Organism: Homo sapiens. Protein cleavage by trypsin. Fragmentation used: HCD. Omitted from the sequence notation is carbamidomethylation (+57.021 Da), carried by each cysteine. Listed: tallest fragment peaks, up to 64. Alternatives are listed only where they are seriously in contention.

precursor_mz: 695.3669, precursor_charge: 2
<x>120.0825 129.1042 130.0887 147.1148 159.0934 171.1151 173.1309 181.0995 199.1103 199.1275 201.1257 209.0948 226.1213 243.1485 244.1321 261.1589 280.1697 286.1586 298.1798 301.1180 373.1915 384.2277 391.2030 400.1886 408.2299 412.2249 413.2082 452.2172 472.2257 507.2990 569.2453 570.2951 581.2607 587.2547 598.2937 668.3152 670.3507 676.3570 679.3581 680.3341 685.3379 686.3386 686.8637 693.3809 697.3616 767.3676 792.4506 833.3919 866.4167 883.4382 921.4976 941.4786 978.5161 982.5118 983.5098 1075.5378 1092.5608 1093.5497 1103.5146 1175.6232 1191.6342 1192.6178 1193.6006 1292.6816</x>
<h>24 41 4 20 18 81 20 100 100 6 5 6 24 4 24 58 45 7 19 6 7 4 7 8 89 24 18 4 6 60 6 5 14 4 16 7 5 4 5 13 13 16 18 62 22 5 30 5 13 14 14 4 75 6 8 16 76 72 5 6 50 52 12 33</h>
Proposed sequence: PTVNGEVWVFNK
ID confidence: very high, 99%
Other possibilities: -
Modified residues: none | Elemental formula: C65H96N16O18 | Monoisotopic mass: 1388.7089 Da | Mass error: +7.5 ppm | Share of listed intensity explained: 82% | Backbone bonds with an ion: 11 of 11 | Protein match: Regulatory-associated protein of mTOR (RPTOR, Q8N122) | Species: Homo sapiens | Precursor neutral mass: 1388.719 Da | Residues the ladder does not order: none
Identified fragments:
199.1103  b2
181.0995  b2-H2O
408.2299  y3
171.1151  a2
1092.5608  y9
978.5161  y8
693.3809  y5
507.2990  y4
261.1589  y2
1191.6342  y10
280.1697  b3-H2O
129.1042  y1-H2O
1292.6816  y11
792.4506  y6
412.2249  b4
120.0825  imm(F)
244.1321  y2-NH3
697.3616  b7
173.1309  internal-TV-CO
147.1148  y1
298.1798  b3
159.0934  imm(W)
686.8637  prec-NH3++
1075.5378  y9-NH3
598.2937  b6
921.4976  y7
883.4382  b8
581.2607  b6-NH3
866.4167  b8-NH3
680.3341  b7-NH3
400.1886  internal-VNGE
286.1586  internal-VW
391.2030  y3-NH3
472.2257  internal-GEVW
982.5118  b9
301.1180  internal-NGE
201.1257  internal-TV
570.2951  a6
130.0887  y1-NH3
676.3570  y5-NH3
452.2172  b5-NH3
384.2277  a4
243.1485  y2-H2O